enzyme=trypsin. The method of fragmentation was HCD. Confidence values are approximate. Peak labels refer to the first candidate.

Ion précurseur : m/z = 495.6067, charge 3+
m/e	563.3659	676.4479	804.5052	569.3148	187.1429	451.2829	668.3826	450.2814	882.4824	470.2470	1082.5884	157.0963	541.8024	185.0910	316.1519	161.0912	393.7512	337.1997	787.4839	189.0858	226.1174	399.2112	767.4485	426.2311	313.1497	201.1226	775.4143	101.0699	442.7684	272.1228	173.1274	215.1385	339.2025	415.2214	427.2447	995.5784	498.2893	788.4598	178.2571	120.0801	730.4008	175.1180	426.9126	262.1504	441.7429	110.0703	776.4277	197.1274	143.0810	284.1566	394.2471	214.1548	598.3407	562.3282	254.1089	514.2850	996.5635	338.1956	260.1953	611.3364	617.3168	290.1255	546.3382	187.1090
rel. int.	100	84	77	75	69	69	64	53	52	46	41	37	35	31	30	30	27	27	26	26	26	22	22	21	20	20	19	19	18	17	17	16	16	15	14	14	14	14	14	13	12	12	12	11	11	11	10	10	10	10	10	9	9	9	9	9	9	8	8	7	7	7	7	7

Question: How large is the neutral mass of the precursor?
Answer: Neutral mass: 1483.798 Da; formula: (m/z − 1.00728) × 3.

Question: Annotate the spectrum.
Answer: imm(H) = 110.0703, a2+ = 161.0912, y1+ = 175.1180, b2+ = 189.0858, y2+ = 262.1504, b3-H2O+ = 272.1228, SLD internal = 316.1519, y3+ = 399.2112, SLDV internal = 415.2214, y8++ = 441.7429, y4+ = 470.2470, y9++ = 498.2893, y10++ = 541.8024, y5+ = 569.3148, y11++ = 598.3407, y6+ = 668.3826, y7+ = 767.4485, y8+ = 882.4824, y9+ = 995.5784, y10+ = 1082.5884

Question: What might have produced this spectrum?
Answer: TSTISLDVVVAHSR
Confidence: confident, 99%

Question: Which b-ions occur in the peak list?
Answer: b2.